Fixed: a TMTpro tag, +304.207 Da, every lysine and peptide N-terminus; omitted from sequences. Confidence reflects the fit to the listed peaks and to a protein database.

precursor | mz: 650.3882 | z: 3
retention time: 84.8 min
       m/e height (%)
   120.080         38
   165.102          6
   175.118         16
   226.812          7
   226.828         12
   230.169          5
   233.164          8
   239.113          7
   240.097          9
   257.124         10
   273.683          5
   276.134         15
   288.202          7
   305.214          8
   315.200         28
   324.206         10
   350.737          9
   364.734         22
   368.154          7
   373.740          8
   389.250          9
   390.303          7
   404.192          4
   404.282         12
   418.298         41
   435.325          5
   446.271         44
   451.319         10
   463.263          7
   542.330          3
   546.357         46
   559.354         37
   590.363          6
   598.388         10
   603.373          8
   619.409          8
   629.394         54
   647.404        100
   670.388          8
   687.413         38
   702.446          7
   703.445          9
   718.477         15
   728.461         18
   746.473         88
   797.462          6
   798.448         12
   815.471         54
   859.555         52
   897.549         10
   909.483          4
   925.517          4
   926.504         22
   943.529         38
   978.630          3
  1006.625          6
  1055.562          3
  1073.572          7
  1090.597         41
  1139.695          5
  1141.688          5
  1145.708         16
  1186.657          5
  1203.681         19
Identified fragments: 120.080 immonium F, 175.118 y1, 257.124 QQ internal, 276.134 FQ internal, 288.202 y2, 305.214 whole tag, 389.250 y3, 390.303 a1, 404.192 FQQ internal, 418.298 b1, 446.271 y4, 463.263 y8-18(2+), 542.330 y5-17, 546.357 b2, 559.354 y5, 619.409 a3, 629.394 b3-18, 647.404 b3, 670.388 y6-17, 687.413 y6, 718.477 a4, 728.461 b4-18, 746.473 b4, 797.462 y7-18, 798.448 y7-17, 815.471 y7, 859.555 b5, 925.517 y8-18, 926.504 y8-17, 943.529 y8, 978.630 a6, 1006.625 b6, 1073.572 y9-17, 1090.597 y9, 1186.657 y10-17, 1203.681 y10
Candidates:
  LQTVLFQQQLGTLR: very strong
PTMs: only the fixed ones; Chemical formula: C82[13C]7H150N22[15N]2O24; Explained intensity: 78%; Bonds covered: 13 of 13; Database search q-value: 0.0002; Precursor neutral mass: 1948.143 Da

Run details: The protease used was trypsin. MS used: Orbitrap Fusion Lumos.